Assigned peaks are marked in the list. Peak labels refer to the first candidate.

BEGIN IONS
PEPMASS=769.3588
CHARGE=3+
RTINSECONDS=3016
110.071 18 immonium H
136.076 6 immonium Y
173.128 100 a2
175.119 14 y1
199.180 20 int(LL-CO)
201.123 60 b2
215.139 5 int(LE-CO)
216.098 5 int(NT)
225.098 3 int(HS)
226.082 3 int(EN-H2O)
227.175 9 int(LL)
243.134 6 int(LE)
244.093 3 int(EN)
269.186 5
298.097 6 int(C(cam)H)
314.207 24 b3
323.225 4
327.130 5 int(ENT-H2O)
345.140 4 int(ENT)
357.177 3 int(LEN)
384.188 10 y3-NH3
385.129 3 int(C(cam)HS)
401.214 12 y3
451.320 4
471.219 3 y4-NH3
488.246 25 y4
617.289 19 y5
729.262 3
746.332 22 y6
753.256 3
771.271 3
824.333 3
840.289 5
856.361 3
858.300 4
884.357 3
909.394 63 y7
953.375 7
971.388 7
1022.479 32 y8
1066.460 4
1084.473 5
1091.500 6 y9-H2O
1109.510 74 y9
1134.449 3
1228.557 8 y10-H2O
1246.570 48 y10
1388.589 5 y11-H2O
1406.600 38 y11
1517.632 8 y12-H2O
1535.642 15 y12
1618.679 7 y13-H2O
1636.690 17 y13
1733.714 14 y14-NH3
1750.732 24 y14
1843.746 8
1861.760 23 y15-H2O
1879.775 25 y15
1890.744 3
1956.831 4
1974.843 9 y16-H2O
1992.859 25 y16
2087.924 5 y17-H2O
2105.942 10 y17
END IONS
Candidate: SLLLENTEC(cam)HSIYEESPER
P(correct): 0.99
Lower-ranked matches: none close
Molecular formula: C97H152N26O37S | Calculated monoisotopic mass: 2305.0532 Da | Intensity explained: 91% | Bond coverage: 16 of 18 | Protein: WD repeat domain 47 (Wdr47, G3V9M3) | Protein positions: 366-384 | Measured neutral mass: 2305.055 Da | Order not shown by the fragments: S1-L2, P17-E18

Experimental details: In terms of species, the sample is from Rattus norvegicus. Sample details: material: hippocampus; time: young adult (8 weeks old at start); tmt mix: ethanol gavage and water gavage rats; fraction: 24. The digestion used trypsin. Tandem mass spectra were obtained on Q Exactive HF.